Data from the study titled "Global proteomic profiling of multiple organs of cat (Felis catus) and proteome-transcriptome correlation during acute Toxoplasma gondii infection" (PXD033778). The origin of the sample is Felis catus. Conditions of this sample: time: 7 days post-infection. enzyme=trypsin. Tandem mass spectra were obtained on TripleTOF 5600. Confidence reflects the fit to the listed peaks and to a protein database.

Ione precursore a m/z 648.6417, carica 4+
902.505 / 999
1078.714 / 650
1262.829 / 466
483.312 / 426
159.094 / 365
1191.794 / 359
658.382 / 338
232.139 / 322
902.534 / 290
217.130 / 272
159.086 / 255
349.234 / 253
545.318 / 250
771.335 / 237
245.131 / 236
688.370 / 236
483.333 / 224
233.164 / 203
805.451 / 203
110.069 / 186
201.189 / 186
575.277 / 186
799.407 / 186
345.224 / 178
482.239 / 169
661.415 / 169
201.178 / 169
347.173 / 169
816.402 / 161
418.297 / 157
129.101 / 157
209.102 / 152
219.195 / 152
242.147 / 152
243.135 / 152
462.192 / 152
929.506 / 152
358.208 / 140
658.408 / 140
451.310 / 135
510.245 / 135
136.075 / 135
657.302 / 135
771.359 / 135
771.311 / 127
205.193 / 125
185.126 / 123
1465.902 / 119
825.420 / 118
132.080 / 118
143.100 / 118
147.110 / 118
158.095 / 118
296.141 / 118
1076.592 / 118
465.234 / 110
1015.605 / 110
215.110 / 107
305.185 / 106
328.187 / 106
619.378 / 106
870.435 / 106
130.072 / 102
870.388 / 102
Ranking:
1. [+304.2054]-LK[+304.2054]DLIAWQIPFLAEGIR (confidence 98%)
Modifications: an iTRAQ 8-plex tag on the N-terminus and an iTRAQ 8-plex tag on K2 | Chemical formula: C109[13C]14H199N29[15N]2O29 | Precursor error: -3.2 ppm | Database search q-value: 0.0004 | Source protein: Dedicator of cytokinesis 1 (DOCK1, A0ABI7X6X3) | Protein positions: 1585-1601 | Neutral mass: 2590.538 Da | Order not shown by the fragments: K2-D3, W7-Q8, L12-E14, G15-R17
Ions assigned: [(158.095, "y1-NH3+"), (159.094, "imm. W"), (345.224, "y3+"), (418.297, "b1+"), (483.312, "b3++"), (658.382, "y6+"), (661.415, "internal-K[+304.2054]DL"), (805.451, "y7+"), (902.505, "y8+"), (1015.605, "y9+"), (1078.714, "b4+"), (1191.794, "b5+"), (1262.829, "b6+")]